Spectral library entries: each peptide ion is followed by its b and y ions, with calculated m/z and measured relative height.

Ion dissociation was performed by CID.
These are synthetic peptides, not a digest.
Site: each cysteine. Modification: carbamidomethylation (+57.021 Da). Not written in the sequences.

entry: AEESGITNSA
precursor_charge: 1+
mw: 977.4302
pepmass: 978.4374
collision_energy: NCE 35
peak_list:
  291.130: 2  # y3+
  330.130: 2  # b3+
  392.178: 9  # y4+
  417.162: 3  # b4+
  474.183: 2  # b5+
  562.283: 9  # y6+
  587.267: 52  # b6+
  649.315: 20  # y7+
  688.315: 23  # b7+
  778.358: 17  # y8+
  802.358: 48  # b8+
  889.390: 100  # b9+
  907.400: 1  # y9+

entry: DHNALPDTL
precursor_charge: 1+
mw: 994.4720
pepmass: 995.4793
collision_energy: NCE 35
peak_list:
  348.177: 1  # y3+
  367.136: 9  # b3+
  438.173: 31  # b4+
  445.229: 9  # y4+
  551.257: 100  # b5+
  558.313: 5  # y5+
  629.350: 1  # y6+
  648.310: 1  # b6+
  743.393: 3  # y7+
  763.337: 7  # b7+
  864.385: 13  # b8+
  880.452: 5  # y8+

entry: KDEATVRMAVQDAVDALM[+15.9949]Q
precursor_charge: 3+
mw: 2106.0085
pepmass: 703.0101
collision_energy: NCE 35
peak_list:
  244.129: 1  # b2+
  273.132: 1  # b5++
  294.112: 13  # y2+
  373.172: 1  # b3+
  400.717: 1  # b7++
  407.196: 3  # y3+
  444.209: 2  # b4+
  466.237: 1  # b8++
  478.233: 2  # y4+
  501.755: 1  # b9++
  545.257: 1  # b5+
  551.290: 3  # b10++
  593.260: 7  # y5+
  615.319: 5  # b11++
  644.325: 2  # b6+
  672.832: 3  # b12++
  692.328: 2  # y6+
  708.351: 1  # b13++
  732.353: 1  # y13++
  757.885: 18  # b14++
  763.365: 1  # y7+
  781.887: 1  # y14++
  800.426: 1  # b7+
  815.399: 13  # b15++
  832.411: 1  # y15++
  850.917: 17  # b16++
  867.929: 5  # y16++
  878.392: 2  # y8+
  907.459: 71  # b17++
  931.467: 3  # b8+
  932.451: 6  # y17++
  980.977: 100  # b18++
  989.964: 2  # y18++
  1002.504: 1  # b9+
  1006.451: 1  # y9+
  1101.572: 1  # b10+
  1105.519: 1  # y10+
  1176.557: 1  # y11+
  1229.631: 1  # b11+
  1307.597: 1  # y12+
  1344.658: 1  # b12+
  1463.698: 1  # y13+
  1514.763: 1  # b14+
  1562.766: 1  # y14+
  1629.790: 1  # b15+
  1700.827: 1  # b16+

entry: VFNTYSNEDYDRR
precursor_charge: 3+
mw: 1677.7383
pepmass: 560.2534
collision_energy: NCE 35
peak_list:
  166.114: 1  # y2++
  175.119: 1  # y1+
  247.144: 10  # b2+
  305.159: 1  # y4++
  331.220: 1  # y2+
  361.187: 3  # b3+
  362.672: 1  # y5++
  427.194: 1  # y6++
  446.247: 1  # y3+
  462.235: 2  # b4+
  484.215: 1  # y7++
  527.731: 10  # y8++
  609.263: 11  # y9++
  609.310: 11  # y4+
  625.298: 1  # b5+
  659.787: 15  # y10++
  712.330: 1  # b6+
  716.808: 100  # y11++
  724.337: 1  # y5+
  752.821: 1  # b12++
  790.342: 14  # y12++
  955.416: 1  # b8+
  1054.455: 1  # y8+
  1070.443: 1  # b9+
  1348.533: 1  # b11+

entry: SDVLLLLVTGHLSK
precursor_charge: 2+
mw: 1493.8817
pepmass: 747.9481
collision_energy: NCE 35
peak_list:
  234.145: 5  # y2+
  302.135: 12  # b3+
  347.229: 8  # y3+
  371.216: 1  # y7++
  415.219: 19  # b4+
  427.758: 2  # y8++
  484.288: 19  # y4+
  484.300: 19  # y9++
  528.303: 33  # b5+
  540.842: 6  # y10++
  541.309: 49  # y5+
  574.837: 4  # b11++
  597.384: 16  # y11++
  631.379: 1  # b12++
  641.387: 41  # b6+
  642.357: 76  # y6+
  646.919: 14  # y12++
  674.895: 4  # b13++
  704.432: 6  # y13++
  741.425: 61  # y7+
  754.471: 11  # b7+
  853.539: 25  # b8+
  854.509: 100  # y8+
  954.587: 18  # b9+
  967.594: 78  # y9+
  1011.608: 4  # b10+
  1080.678: 34  # y10+
  1148.667: 17  # b11+
  1193.762: 4  # y11+
  1261.751: 27  # b12+
  1292.830: 1  # y12+
  1348.783: 14  # b13+

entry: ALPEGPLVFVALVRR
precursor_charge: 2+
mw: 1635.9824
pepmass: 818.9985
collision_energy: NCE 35
peak_list:
  282.181: 1  # b3+
  331.220: 1  # y2+
  411.224: 1  # b4+
  430.288: 2  # y3+
  430.777: 2  # y7++
  468.245: 2  # b5+
  480.311: 2  # y8++
  543.373: 3  # y4+
  565.298: 5  # b6+
  585.380: 8  # y10++
  613.890: 93  # y11++
  614.410: 93  # y5+
  678.382: 4  # b7+
  678.411: 4  # y12++
  713.478: 6  # y6+
  726.938: 100  # y13++
  777.451: 4  # b8+
  783.480: 7  # y14++
  860.547: 5  # y7+
  924.519: 1  # b9+
  959.615: 3  # y8+
  1023.587: 2  # b10+
  1072.699: 1  # y9+
  1094.625: 1  # b11+
  1169.752: 3  # y10+
  1207.708: 1  # b12+
  1226.773: 3  # y11+
  1306.777: 1  # b13+
  1355.816: 1  # y12+
  1452.869: 2  # y13+
  1462.878: 10  # b14+

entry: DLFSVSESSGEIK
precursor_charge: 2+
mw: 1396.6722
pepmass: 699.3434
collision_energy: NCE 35
peak_list:
  229.118: 4  # b2+
  260.197: 3  # y2+
  375.187: 1  # y7++
  376.187: 11  # b3+
  389.239: 2  # y3+
  446.261: 6  # y4+
  463.219: 8  # b4+
  468.238: 1  # y9++
  511.754: 1  # y10++
  533.293: 8  # y5+
  562.287: 11  # b5+
  585.288: 60  # y11++
  620.325: 24  # y6+
  641.830: 1  # y12++
  649.319: 20  # b6+
  749.368: 47  # y7+
  778.362: 7  # b7+
  836.400: 100  # y8+
  865.394: 4  # b8+
  935.468: 23  # y9+
  952.426: 2  # b9+
  1009.447: 1  # b10+
  1022.500: 43  # y10+
  1138.490: 8  # b11+
  1169.568: 10  # y11+
  1251.574: 8  # b12+
  1282.652: 1  # y12+

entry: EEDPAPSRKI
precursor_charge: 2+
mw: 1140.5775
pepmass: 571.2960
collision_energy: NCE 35
peak_list:
  259.092: 1  # b2+
  260.197: 1  # y2+
  300.695: 8  # y5++
  336.214: 2  # y6++
  374.119: 9  # b3+
  384.740: 100  # y7++
  416.298: 1  # y3+
  442.253: 19  # y8++
  471.172: 1  # b4+
  503.330: 2  # y4+
  505.749: 11  # b9++
  506.775: 9  # y9++
  542.209: 7  # b5+
  600.383: 42  # y5+
  639.262: 1  # b6+
  671.420: 4  # y6+
  726.294: 1  # b7+
  768.473: 66  # y7+
  882.395: 2  # b8+
  883.500: 4  # y8+
  1010.490: 1  # b9+
  1012.542: 1  # y9+

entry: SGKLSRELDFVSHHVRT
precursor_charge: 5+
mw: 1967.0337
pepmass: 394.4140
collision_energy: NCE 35
peak_list:
  120.066: 4  # y1+
  145.061: 1  # b2+
  188.121: 1  # y3++
  193.624: 1  # b4++
  217.122: 1  # y5+++
  237.140: 1  # b5++
  246.133: 1  # y6+++
  253.477: 1  # b7+++
  256.651: 2  # y4++
  273.156: 1  # b3+
  276.167: 1  # y2+
  279.156: 7  # y7+++
  291.171: 1  # b8+++
  315.190: 1  # b6++
  325.180: 5  # y5++
  328.179: 22  # y8+++
  329.514: 29  # b9+++
  368.696: 100  # y6++
  375.235: 2  # y3+
  378.536: 2  # b10+++
  379.711: 3  # b7++
  386.240: 1  # b4+
  404.216: 1  # y10+++
  411.559: 1  # b11+++
  418.230: 46  # y7++
  436.253: 5  # b8++
  440.570: 1  # b12+++
  447.230: 1  # y11+++
  473.272: 1  # b5+
  486.256: 3  # b13+++
  491.764: 14  # y8++
  493.767: 70  # b9++
  499.264: 1  # y12+++
  512.294: 6  # y4+
  528.274: 1  # y13+++
  531.943: 1  # b14+++
  549.278: 2  # y9++
  564.965: 1  # b15+++
  565.969: 1  # y14+++
  567.301: 40  # b10++
  608.667: 1  # y15+++
  616.835: 1  # b11++
  616.999: 1  # b16+++
  629.373: 1  # b6+
  649.353: 1  # y5+
  660.351: 1  # b12++
  670.341: 1  # y11++
  736.385: 1  # y6+
  748.392: 1  # y12++
  758.416: 1  # b7+
  791.908: 1  # y13++
  797.410: 1  # b14++
  835.453: 1  # y7+
  912.497: 1  # y15++
  986.527: 1  # b9+